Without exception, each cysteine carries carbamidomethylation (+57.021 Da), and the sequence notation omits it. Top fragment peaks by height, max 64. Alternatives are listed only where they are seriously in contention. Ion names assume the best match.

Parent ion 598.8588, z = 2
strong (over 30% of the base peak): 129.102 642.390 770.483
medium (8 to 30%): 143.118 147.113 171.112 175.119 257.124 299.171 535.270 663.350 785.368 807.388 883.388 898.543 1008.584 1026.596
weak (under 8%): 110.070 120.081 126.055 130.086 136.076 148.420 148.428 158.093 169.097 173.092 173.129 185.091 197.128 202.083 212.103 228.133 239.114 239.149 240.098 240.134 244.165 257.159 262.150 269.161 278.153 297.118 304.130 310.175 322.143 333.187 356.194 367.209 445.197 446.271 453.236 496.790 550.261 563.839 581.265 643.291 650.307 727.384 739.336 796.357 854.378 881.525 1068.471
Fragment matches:
175.119 → y1
262.150 → y2
333.187 → y3
446.271 → y4
642.390 → y6
770.483 → y7
898.543 → y8
1026.596 → y9
171.112 → b2
299.171 → b3
158.093 → y1-NH3
881.525 → y8-NH3
1008.584 → y9-H2O
269.161 → b5-H2O^2
143.118 → a2
197.128 → int(PV)
228.133 → int(VQ)
257.124 → int(QQ)
257.159 → int(QK)
356.194 → int(VQQ)
Candidates:
1. AVQQKPVLASR 0.99
Mods: none
Elemental formula: C52H93N17O15
Theoretical neutral mass: 1195.7037 Da
Precursor error: -0.5 ppm
Intensity explained: 51%
Cleavages seen: 8 of 10
From protein: CSD domain-containing protein (g.25797, A0A1B6GKQ3)

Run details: Sample details: organism: Cuerna striata; material: spermatostyles (pooled from several males); extract: SDS-PAGE gel slice, in-gel tryptic digest; fraction: gel slice 2. Proteins were digested with trypsin. Run on Orbitrap Fusion Lumos.